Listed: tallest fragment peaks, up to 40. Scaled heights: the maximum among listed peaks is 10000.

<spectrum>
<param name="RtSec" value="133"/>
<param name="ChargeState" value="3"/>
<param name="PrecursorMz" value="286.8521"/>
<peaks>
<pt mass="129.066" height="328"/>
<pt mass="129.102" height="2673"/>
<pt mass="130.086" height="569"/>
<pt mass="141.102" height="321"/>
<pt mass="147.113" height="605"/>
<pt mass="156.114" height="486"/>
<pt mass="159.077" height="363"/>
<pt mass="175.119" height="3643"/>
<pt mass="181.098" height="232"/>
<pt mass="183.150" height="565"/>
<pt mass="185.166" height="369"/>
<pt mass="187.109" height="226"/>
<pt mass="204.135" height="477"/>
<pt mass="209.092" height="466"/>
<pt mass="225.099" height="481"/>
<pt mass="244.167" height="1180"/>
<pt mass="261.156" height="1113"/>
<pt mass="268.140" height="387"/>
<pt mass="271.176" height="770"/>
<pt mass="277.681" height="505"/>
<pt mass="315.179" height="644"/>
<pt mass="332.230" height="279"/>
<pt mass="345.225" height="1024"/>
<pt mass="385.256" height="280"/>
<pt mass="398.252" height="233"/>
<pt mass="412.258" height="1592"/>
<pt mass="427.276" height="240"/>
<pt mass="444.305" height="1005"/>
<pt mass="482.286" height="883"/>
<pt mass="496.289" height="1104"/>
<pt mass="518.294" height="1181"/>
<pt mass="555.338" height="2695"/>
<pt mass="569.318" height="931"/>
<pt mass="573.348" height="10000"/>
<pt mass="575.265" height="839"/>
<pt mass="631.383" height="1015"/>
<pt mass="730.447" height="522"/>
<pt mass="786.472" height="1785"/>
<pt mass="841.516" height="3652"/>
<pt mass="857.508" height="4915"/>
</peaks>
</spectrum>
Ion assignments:
ion	m/z
y1	147.113
y2	204.135
y3	332.230
y5	518.294
y6	631.383
y7	730.447
y1-H2O	129.102
y1-NH3	130.086
y2-NH3	187.109
Assignment: KVLGEKGK
Posterior probability: 0.90
Formula: C38H71N11O11
Error: +1.2 ppm
Matched intensity: 15%
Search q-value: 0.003
Precursor neutral mass: 857.534 Da
Stretches of unproven order: G4-E5

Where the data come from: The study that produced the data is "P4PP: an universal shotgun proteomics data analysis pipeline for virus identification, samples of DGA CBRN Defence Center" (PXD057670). Recorded for this sample: strain: Vero; material: cell culture supernatant; extract: SP3 bead-based trypsin digest. The enzyme used for digestion was trypsin. MS instrument: Q Exactive.